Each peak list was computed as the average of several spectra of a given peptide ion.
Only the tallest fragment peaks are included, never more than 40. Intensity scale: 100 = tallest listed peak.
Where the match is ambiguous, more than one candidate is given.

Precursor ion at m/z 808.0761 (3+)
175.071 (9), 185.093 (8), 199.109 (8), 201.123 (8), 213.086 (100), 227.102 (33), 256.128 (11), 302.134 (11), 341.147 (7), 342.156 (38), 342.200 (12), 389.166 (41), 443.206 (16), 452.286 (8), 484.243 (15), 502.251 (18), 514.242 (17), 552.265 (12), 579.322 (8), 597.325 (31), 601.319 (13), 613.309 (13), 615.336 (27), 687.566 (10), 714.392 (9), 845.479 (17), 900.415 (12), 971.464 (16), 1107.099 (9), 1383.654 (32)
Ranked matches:
  SSVDILVPDLPESVADATVATWH | 99%
Elemental formula: C108H168N26O37; Theoretical neutral mass: 2421.2064 Da; Explained intensity: 86%; Bonds covered: 11 of 22; Protein: Dihydrolipoyllysine-residue succinyltransferase component of 2-oxoglutarate dehydrogenase complex (sucB, P0AFG6); Position in protein: 2-24; Residues the ladder does not order: V3-D4, V7-L10, P11-V14, D16-T18, W22-H23
Peak identities: 175.071 (b_2); 185.093 (int(PD-CO)); 199.109 (int(PE-CO)); 201.123 (int(TV)); 213.086 (int(PD)); 227.102 (int(PE)); 256.128 (b_3-H2O); 302.134 (int(SVD)); 342.156 (y_2); 342.200 (int(DIL)); 389.166 (b_4); 443.206 (y_3); 484.243 (b_5-H2O); 502.251 (b_5); 514.242 (y_4); 552.265 (int(PDLPE)); 597.325 (b_6-H2O); 613.309 (y_5); 615.336 (b_6); 900.415 (y_8); 971.464 (y_9); 1383.654 (y_13)

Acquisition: Sample from Escherichia coli. The experiment used HCD for fragmentation.